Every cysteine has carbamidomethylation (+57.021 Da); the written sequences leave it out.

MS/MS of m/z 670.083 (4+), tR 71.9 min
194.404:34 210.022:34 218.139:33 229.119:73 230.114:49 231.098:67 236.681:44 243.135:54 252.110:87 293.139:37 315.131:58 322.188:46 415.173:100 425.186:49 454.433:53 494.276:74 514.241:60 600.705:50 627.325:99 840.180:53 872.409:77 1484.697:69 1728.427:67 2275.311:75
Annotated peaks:
415.173 b3
627.325 b5
252.110 b2
872.409 b7
494.276 y4
514.241 b4
315.131 internal ADQ
322.188 y2
Top hit: [Carbamyl]-AHYVLMNVEADQAVIDELETAFR
Assignment confidence: low
Competing matches: none

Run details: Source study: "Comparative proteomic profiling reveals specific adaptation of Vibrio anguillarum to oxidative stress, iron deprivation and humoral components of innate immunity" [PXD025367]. The sample was prepared from Vibrio anguillarum. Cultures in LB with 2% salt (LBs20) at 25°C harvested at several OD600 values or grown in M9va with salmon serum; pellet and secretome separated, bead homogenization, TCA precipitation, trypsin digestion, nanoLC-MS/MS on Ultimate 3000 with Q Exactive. Protease for the digest: trypsin. The fragmentation method was HCD, and the measurements were made on Q Exactive.